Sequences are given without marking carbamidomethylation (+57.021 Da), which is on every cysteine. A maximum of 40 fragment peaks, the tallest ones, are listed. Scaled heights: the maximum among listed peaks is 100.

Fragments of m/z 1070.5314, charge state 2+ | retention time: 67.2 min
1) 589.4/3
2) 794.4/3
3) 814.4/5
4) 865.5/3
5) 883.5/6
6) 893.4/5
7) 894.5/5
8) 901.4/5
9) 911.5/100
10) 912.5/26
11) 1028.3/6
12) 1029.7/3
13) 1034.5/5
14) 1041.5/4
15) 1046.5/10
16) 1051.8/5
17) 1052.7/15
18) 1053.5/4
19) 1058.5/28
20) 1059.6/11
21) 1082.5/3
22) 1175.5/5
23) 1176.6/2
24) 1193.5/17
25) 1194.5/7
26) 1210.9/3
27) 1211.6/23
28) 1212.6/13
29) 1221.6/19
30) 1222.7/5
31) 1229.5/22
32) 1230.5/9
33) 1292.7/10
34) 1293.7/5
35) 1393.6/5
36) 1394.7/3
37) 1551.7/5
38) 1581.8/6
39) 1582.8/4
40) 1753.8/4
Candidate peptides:
1. SLDATASTTAYFPPGATLNNK, 99%
Mods: none; Formula: C94H146N24O33; Calculated monoisotopic mass: 2139.0484 Da; Matched intensity: 77%; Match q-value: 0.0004; Protein match: DnaJ homolog subfamily C member 10 (Dnajc10, Q498R3)
Peak labels:
911.5 → y9
1058.5 → y10
912.5 → y9 iso1
1211.6 → b12-H2O
1229.5 → b12
1221.6 → y11
1212.6 → b12-H2O iso1
1059.6 → y10 iso1
1292.7 → y12
1230.5 → b12 iso1
1581.8 → y15
1551.7 → b16
893.4 → y9-H2O
1393.6 → y13
901.4 → b10-H2O
1222.7 → y11 iso1
814.4 → y8
1293.7 → y12 iso1
1041.5 → y10-NH3
1582.8 → y15 iso1
1753.8 → y17
1082.5 → b11
589.4 → y5
1394.7 → y13 iso1

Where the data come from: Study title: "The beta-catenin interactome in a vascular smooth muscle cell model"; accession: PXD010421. Sample: Rattus norvegicus. Recorded for this sample: strain: A10 (ATCC CRL-1476); material: aortic vascular smooth muscle cells; medium: high glucose DMEM with 10% fetal bovine serum; treatment: rabbit serum control pull-down; extract: immunoprecipitate eluate. Digestion was done with trypsin. Spectra were recorded on LTQ Orbitrap Elite using CID fragmentation. Fragments were measured at unit resolution, so match them within 0.5 m/z.